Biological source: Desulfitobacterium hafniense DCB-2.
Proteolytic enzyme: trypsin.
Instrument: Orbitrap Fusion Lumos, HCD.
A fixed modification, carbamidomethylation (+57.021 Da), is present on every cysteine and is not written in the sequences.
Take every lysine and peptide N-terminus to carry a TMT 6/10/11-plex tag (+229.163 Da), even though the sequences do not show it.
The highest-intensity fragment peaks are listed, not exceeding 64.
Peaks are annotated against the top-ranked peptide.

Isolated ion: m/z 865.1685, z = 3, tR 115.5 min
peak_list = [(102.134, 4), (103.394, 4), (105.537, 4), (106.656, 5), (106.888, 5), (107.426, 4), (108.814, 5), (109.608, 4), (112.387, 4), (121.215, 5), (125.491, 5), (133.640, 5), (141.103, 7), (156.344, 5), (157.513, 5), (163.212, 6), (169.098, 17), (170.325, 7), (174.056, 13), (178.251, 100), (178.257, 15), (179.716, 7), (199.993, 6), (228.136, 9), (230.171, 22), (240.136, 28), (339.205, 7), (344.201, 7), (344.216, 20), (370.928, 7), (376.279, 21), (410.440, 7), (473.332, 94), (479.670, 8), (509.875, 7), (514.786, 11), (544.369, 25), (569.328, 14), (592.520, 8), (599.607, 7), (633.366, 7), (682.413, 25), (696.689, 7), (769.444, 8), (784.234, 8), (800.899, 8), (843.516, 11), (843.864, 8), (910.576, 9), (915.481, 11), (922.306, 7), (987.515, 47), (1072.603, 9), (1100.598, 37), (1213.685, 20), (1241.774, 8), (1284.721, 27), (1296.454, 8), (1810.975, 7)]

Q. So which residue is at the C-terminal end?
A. Lysine (K).

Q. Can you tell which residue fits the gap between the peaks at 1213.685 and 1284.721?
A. The gap amounts to 71.036; the matching residue is alanine (A) at residue mass 71.037.

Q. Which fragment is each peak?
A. {"376.279": "y1+", "473.332": "y2+", "544.369": "y3+", "843.516": "y6+", "344.216": "b1+", "569.328": "b3+", "682.413": "b4+", "769.444": "b5+", "987.515": "b6+", "1100.598": "b7+", "1213.685": "b8+", "1284.721": "b9+", "1072.603": "a7+", "141.103": "int(AP-CO)", "169.098": "int(AP)", "228.136": "int(VQ)", "240.136": "int(APA)", "339.205": "int(PQI)", "230.171": "whole tag"}

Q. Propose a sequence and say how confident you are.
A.
* NPQISW[+31.9898]ILAPAAVQGELAPK, probability 90%